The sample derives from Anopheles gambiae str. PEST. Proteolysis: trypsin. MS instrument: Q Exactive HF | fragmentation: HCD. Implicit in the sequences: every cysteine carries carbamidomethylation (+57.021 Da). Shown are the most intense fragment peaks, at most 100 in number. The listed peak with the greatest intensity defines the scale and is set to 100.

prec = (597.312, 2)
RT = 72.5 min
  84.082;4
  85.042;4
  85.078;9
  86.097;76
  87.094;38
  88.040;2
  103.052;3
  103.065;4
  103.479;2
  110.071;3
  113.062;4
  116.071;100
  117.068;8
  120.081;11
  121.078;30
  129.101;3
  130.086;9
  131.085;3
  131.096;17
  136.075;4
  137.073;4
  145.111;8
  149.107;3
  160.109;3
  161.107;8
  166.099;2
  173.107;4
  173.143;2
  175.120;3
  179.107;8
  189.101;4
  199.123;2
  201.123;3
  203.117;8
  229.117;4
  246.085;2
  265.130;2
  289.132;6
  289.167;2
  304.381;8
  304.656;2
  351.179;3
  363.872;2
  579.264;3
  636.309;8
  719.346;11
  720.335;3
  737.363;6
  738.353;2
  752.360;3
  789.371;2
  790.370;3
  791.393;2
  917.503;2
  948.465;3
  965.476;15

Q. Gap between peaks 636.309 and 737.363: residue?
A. Observed 101.054, residue mass 101.048, matched to threonine (T).

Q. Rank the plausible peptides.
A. NVHGDLTIDIP, probability 0.98

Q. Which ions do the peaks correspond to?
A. y1 (116.071) | imm. L/I (86.097) | b9 (965.476) | b7-18 (719.346) | b6 (636.309) | b7 (737.363) | DL internal (229.117) | b7-17 (720.335) | b3 (351.179) | DL-28 internal (201.123) | imm. H (110.071) | imm. D (88.040)

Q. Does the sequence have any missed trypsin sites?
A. No site was missed.

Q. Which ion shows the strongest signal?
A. The ion observed at m/z 116.071 is y1. It represents the last residue (P), charge 1+.

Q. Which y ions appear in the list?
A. y1.